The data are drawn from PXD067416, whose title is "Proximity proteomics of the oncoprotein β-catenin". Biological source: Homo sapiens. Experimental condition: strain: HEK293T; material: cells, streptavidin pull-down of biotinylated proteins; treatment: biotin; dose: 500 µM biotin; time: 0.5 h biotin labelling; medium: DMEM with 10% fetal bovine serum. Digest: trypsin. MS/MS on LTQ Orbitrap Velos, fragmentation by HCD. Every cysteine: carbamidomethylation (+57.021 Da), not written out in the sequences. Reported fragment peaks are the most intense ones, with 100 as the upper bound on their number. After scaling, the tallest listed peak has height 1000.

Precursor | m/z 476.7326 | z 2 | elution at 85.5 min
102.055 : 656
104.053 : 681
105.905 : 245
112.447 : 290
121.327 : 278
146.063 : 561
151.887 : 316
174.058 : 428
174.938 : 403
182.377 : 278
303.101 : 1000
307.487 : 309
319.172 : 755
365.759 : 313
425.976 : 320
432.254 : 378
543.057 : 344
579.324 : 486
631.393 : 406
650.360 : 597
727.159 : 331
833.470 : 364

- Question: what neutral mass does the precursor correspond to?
  From (m/z − 1.00728) × 2 we get 951.451 Da.

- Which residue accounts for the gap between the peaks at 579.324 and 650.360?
  The separation is 71.036, consistent with alanine (A) at residue mass 71.037.

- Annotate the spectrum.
  319.17 is y3+; 432.25 is y4+; 579.32 is y5+; 650.36 is y6+; 174.06 is b1+; 303.10 is b2+; 146.06 is a1+; 102.06 is imm E; 104.05 is imm M

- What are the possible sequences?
  [Acetyl]-MEAFLGSR
Reliability: 0.99
Also possible: none close

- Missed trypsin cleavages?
  None present.

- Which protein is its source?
  Proteasome subunit beta type-4 (PSMB4, P28070), residues 1 to 8.

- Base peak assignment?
  You are looking at b2+ at m/z 303.101, which corresponds to the first 2 residues (ME), charge 1+.